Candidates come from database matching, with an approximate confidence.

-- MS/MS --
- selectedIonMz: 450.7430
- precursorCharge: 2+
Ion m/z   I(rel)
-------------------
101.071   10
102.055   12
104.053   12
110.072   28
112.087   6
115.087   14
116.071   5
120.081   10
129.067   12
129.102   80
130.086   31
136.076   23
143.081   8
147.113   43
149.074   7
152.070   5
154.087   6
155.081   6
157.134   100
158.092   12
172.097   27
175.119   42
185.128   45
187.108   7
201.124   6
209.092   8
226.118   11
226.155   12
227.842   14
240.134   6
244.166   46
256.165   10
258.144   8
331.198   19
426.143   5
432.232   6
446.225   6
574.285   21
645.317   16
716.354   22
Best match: ALAAGADSPK
Confidence: very high, 99%
PTMs: none | Monoisotopic mass: 899.4712 Da | Precursor error: +0.2 ppm | Matched intensity: 64% | Bond coverage: 7 of 9
Fragment annotation: 101.071 [int AG-CO] | 115.087 [int AA-CO] | 129.067 [int AG] | 129.102 [y1-H2O+] | 130.086 [y1-NH3+] | 143.081 [int AA] | 147.113 [y1+] | 157.134 [a2+] | 185.128 [b2+] | 226.155 [y2-H2O+] | 244.166 [y2+] | 256.165 [b3+] | 331.198 [y3+] | 446.225 [y4+] | 574.285 [y6+] | 645.317 [y7+] | 716.354 [y8+]

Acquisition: Sample: Homo sapiens. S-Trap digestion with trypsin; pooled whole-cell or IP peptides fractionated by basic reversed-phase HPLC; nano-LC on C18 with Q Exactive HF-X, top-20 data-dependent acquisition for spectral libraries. Sample conditions: strain: HEK293T; material: whole-cell lysate; extract: none (whole-cell digest); pool: Control-PEROXO and HA-PEROXO cells combined, high pH fractionated. Digestion: trypsin. The data come from Q Exactive HF-X.